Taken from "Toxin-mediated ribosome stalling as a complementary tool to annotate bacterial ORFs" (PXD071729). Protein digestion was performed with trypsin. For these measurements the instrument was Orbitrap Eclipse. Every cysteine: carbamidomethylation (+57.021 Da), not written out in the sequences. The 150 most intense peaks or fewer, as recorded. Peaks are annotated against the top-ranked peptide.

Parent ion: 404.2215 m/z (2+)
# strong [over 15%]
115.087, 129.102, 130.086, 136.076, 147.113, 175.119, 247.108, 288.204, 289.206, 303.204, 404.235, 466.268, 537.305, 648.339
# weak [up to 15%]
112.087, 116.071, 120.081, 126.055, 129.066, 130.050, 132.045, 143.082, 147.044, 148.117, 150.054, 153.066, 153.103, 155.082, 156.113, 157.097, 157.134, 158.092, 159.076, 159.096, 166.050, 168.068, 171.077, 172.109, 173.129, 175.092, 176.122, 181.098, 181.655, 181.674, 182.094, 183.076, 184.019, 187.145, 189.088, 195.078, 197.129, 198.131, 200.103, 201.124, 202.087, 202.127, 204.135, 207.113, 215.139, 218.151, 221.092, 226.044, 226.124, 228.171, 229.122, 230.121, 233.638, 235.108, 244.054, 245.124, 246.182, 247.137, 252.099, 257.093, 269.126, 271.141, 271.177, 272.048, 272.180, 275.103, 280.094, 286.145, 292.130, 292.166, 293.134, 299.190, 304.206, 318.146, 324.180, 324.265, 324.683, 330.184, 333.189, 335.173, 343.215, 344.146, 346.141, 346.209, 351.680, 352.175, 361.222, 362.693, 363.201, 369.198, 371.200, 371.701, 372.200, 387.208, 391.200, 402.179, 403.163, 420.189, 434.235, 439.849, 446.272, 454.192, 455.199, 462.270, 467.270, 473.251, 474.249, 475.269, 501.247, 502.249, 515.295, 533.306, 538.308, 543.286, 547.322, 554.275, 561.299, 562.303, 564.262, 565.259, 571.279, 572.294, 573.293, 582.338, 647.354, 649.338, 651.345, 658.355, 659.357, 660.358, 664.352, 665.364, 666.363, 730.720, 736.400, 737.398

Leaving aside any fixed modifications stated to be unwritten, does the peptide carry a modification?
No modification to report.

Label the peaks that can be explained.
147.113 (y1), 246.182 (y2), 303.204 (y3), 466.268 (y4), 233.638 (y4(2+)), 537.305 (y5), 665.364 (y6), 333.189 (y6(2+)), 736.400 (y7), 143.082 (b2), 271.141 (b3), 129.102 (y1-H2O), 130.086 (y1-NH3), 228.171 (y2-H2O), 648.339 (y6-NH3), 115.087 (a2), 292.130 (int. AYG), 391.200 (int. AYGV), 420.189 (int. QAYG), 136.076 (imm. Y), 148.117 (y1 isotope), 293.134 (int. AYG isotope), 304.206 (y3 isotope), 467.270 (y4 isotope), 538.308 (y5 isotope), 649.338 (y6-NH3 isotope), 666.363 (y6 isotope), 737.398 (y7 isotope)

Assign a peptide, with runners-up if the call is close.
1) AAQAYGVK - very high, 99%

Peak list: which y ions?
y1, y2, y3, y4, y5, y6 and y7.